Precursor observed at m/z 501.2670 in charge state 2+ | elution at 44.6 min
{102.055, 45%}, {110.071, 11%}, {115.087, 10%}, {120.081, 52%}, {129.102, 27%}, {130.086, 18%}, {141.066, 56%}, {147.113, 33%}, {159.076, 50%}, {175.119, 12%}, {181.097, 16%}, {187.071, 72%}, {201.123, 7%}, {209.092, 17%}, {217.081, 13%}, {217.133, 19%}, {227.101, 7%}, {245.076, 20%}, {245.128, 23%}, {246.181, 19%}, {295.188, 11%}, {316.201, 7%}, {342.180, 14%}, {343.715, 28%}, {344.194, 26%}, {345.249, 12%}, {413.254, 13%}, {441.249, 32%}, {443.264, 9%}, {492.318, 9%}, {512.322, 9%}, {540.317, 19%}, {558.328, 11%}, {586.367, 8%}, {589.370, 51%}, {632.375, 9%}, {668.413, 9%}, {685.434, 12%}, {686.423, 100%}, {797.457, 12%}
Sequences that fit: {"ADEPPFVVK": "99%"}
Mods: none
Chemical formula: C47H72N10O14
Monoisotopic mass: 1000.5229 Da
Precursor mass error: -3.5 ppm
Matched intensity: 80%
Bonds covered: 7 of 8
From protein: DNA topoisomerase 1 (Top1, P30189)
Location: 291-299
Residues the ladder does not order: A1-D2
Fragment matches: Imm-E 102.055, Imm-F 120.081, y1-H2O 129.102, y1-NH3 130.086, y1 147.113, a2 159.076, b2 187.071, int(EP-H2O) 209.092, int(DE-CO) 217.081, int(PF-CO) 217.133, int(EP) 227.101, int(DE) 245.076, int(PF) 245.128, y2 246.181, y5(2+) 295.188, int(PPF) 342.180, y6(2+) 343.715, int(PFV) 344.194, y3 345.249, int(PPFV) 441.249, int(PFVV) 443.264, y4 492.318, int(PPFVV) 540.317, y5 589.370, y6 686.423, y7-H2O 797.457

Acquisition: The material is from Drosophila melanogaster. The proteins underwent trypsin digestion. Measured on Q Exactive (HCD).